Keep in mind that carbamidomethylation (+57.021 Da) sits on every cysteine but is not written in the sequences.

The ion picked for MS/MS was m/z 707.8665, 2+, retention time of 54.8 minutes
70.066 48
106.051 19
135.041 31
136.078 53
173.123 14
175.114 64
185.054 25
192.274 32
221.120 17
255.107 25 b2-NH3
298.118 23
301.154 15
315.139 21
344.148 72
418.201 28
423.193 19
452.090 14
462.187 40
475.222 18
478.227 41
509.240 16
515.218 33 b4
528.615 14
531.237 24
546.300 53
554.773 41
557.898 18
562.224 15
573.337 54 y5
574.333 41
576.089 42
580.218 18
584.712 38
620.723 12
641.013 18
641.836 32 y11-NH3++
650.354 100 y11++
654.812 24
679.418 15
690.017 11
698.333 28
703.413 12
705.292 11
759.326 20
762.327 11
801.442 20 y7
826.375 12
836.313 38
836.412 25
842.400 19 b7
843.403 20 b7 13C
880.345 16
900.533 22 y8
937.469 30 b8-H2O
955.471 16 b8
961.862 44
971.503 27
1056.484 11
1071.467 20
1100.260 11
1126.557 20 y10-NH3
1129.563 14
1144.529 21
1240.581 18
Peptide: DRQDVIDLVGER (very likely)
Mods: none | Chemical formula: C58H99N19O22 | Calculated mass: 1413.7212 Da | Backbone bonds with an ion: 5 of 11 | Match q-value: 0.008 | Protein: Protein-export membrane protein SecD (secD, I3R6A1) | Position in protein: 181-192 | Taxon: Haloferax mediterranei | Residues the ladder does not order: R2-D4, I6-D7, V9-R12

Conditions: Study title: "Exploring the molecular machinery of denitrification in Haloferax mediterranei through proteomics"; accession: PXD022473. Taxonomy: Haloferax mediterranei ATCC 33500. The sample: strain: R-4 (ATCC 33500); material: membrane fraction (detergent micelles); genotype: wild type; treatment: anaerobic with 50 mM nitrate (denitrifying); time: 6 days anaerobic incubation; medium: 20% salt water with 0.5% yeast extract; extract: Triton X-100 solubilised membrane proteins; method: reversed-phase peptide LC, positive ESI QTOF, Auto MS/MS. Protease: trypsin. Fragmented by CID.